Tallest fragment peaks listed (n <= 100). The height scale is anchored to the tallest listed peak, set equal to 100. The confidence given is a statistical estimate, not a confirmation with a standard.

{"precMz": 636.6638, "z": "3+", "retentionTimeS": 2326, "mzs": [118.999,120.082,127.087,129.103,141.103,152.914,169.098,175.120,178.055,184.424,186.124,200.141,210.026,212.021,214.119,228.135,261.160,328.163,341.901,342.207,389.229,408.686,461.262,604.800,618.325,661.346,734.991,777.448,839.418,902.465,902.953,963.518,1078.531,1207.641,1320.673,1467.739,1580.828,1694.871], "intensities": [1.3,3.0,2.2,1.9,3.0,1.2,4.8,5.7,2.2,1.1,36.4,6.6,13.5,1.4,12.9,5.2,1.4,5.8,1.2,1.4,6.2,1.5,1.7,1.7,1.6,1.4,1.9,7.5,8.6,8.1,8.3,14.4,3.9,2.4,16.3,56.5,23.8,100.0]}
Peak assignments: [(175.120, "y1 +R"), (777.448, "y5"), (389.229, "y5(2+)"), (963.518, "y7 +AD"), (1320.673, "y10 +IED"), (1467.739, "y11 +F"), (1580.828, "y12 +I"), (1694.871, "y13 +N"), (214.119, "b2 +NV"), (328.163, "b3 +N"), (461.262, "y3-NH3"), (839.418, "y13-NH3(2+)"), (186.124, "a2"), (200.141, "NI-CO internal"), (228.135, "NI internal"), (261.160, "IF internal"), (120.082, "imm. F")]
What it could be:
- NVNIFIEDADIWFRR, 0.99
Modifications: none
Molecular formula: C88H130N24O24
Calculated monoisotopic mass: 1906.9690 Da
Intensity explained: 83%
Backbone bonds with an ion: 7 of 14
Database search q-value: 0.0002
Precursor neutral mass: 1906.970 Da
Residues whose order the peaks leave open: N1-V2, I6-D8, A9-D10, I11-R14

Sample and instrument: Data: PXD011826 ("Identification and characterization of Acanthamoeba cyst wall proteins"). Organism: Acanthamoeba castellanii str. Neff. Conditions of this sample: strain: Neff; material: purified mature cyst walls. enzyme=trypsin.